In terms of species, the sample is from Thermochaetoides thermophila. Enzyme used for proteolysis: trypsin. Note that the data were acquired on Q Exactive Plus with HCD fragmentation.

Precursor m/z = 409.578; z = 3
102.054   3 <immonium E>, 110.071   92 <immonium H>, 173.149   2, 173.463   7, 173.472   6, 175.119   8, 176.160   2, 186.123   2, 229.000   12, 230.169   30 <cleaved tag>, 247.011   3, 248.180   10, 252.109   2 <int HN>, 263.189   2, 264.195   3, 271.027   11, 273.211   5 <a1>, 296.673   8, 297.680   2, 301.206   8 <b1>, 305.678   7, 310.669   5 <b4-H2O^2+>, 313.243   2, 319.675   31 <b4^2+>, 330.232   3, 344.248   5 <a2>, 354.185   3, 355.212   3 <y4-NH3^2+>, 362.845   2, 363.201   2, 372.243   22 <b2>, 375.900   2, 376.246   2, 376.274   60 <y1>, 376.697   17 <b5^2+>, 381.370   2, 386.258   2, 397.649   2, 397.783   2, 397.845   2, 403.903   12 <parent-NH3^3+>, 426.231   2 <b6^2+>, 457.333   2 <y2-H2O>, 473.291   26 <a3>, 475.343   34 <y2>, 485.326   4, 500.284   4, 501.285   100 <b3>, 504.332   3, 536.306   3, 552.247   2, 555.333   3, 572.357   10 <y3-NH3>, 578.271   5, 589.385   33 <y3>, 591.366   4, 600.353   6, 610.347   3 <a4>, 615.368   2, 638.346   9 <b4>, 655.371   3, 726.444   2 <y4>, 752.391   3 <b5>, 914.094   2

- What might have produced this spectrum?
  #1 [+229.1629]-AAEHNVK[+229.1629] (confidence 99%)

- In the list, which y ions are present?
  y1, y2, y3 and y4.